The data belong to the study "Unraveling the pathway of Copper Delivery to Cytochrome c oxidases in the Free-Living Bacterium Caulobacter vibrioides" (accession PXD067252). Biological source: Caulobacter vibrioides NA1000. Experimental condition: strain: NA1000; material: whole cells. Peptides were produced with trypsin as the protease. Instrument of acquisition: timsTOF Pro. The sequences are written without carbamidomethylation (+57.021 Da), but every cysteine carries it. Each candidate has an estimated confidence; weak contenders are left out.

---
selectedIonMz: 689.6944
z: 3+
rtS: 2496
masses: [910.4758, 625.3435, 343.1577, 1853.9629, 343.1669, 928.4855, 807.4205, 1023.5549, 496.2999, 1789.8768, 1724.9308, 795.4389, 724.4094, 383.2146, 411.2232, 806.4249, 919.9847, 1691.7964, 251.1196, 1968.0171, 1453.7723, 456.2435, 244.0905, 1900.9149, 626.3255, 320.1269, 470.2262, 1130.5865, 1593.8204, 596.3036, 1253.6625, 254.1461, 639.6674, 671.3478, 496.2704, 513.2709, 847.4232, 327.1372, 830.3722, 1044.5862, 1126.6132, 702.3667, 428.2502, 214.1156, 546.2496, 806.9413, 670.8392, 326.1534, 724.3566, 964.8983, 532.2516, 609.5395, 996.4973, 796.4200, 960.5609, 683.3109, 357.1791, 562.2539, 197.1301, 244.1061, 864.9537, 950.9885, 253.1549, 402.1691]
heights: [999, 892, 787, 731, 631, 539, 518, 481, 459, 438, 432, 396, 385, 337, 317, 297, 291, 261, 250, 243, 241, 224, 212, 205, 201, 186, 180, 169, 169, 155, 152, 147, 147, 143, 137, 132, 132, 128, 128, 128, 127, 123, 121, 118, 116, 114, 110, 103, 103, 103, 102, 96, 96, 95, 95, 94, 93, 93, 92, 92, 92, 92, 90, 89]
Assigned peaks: 343.1577 b3, 357.1791 internal-N(deam)QI, 383.2146 y3, 428.2502 a4, 456.2435 b4, 496.2999 y4, 513.2709 b5, 596.3036 b6-H2O, 625.3435 y5, 670.8392 y12 2+, 724.4094 y6, 795.4389 y7, 796.4200 b8-H2O, 806.4249 y15 2+, 910.4758 y8, 1023.5549 y9, 1253.6625 y11, 1453.7723 y13, 1593.8204 y15-H2O, 1724.9308 y16, 1968.0171 y18
Peptide candidates:
1. VN(deam)QIGTLSETIDAVELAHR, 0.60
2. VNQ(deam)IGTLSETIDAVELAHR, 0.35
The site of the modification is ambiguous.
Source protein: Enolase (eno, B8GW68); Taxon: Caulobacter vibrioides